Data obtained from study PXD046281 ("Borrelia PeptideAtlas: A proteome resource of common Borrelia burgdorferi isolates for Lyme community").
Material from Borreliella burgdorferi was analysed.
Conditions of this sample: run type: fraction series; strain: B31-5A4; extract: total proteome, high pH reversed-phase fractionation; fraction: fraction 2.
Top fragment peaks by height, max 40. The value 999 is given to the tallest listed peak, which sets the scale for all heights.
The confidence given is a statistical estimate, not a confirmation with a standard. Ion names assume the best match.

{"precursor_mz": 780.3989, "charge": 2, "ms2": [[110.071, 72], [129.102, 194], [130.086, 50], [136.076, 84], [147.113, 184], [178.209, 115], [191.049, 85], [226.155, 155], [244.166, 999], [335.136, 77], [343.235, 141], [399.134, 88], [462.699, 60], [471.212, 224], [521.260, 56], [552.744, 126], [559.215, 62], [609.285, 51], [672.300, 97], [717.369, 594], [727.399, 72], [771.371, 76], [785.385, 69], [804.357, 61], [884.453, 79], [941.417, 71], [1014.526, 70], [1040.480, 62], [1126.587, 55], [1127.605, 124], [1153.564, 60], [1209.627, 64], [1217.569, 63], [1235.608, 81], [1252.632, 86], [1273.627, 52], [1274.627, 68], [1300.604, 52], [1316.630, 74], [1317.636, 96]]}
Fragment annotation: 110.071 [imm(H)], 129.102 [y1-H2O], 130.086 [y1-NH3], 136.076 [imm(Y)], 147.113 [y1], 226.155 [y2-H2O], 244.166 [y2], 343.235 [y3], 462.699 [b7-NH3^2+], 471.212 [b7^2+], 552.744 [b8^2+], 559.215 [int EEHY], 609.285 [b9^2+], 771.371 [p-H2O^2+], 804.357 [b6], 941.417 [b7], 1014.526 [y8], 1040.480 [b8-CH4SO], 1127.605 [y9], 1153.564 [b9-CH4SO], 1217.569 [b9], 1252.632 [b10-CH4SO], 1316.630 [b10], 1317.636 [b10 iso1]
Candidates, best first: {"(+42.01)-M(+15.99)N(+0.98)KLEEHYIVPK": "90%"}
PTMs: acetylation on the N-terminus, oxidation on M1 and deamidation on N2
Molecular formula: C70H110N16O22S
Calculated mass: 1558.7701 Da
Precursor error: +8.4 ppm
Stretches of unproven order: M1-K3